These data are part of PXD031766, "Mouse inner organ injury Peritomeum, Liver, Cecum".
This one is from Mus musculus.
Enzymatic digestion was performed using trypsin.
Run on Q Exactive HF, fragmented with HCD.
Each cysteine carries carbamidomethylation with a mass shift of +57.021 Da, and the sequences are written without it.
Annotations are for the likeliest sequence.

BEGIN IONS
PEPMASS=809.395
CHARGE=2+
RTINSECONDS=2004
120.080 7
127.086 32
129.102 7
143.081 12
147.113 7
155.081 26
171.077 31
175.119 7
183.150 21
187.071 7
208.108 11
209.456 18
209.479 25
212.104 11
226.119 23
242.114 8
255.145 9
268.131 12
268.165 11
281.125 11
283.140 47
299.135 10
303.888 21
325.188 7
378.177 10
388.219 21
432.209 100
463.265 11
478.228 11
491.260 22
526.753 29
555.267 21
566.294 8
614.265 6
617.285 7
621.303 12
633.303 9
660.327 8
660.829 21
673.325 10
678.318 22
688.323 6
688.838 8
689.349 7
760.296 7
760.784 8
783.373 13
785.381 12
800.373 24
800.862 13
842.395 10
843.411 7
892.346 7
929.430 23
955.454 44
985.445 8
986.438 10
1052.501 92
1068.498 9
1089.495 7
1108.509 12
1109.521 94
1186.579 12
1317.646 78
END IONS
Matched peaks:
mz,ion
127.09,internal GP-CO
129.10,y1-H2O
143.08,a2
147.11,y1
155.08,internal GP
171.08,b2
226.12,internal AGP
242.11,b3
268.13,internal GPP(ox)
268.17,internal GPI
281.13,b4-H2O
283.14,internal GPAG
299.14,b4
325.19,internal GPIG
378.18,b5-H2O
432.21,y4
478.23,y10++
491.26,b6-H2O
526.75,y11++
555.27,y12++
566.29,b7
617.29,y6
660.33,y14++
688.32,y7
688.84,y15++
785.38,y8
842.40,y9
955.45,y10
1052.50,y11
1109.52,y12
1186.58,b14
Peptide candidates: {"GP(ox)AGPIGPP(ox)GPAGQP(ox)GDK": "low", "GPAGP(ox)IGPP(ox)GPAGQP(ox)GDK": "very low"}
Observed mass: 1616.775 Da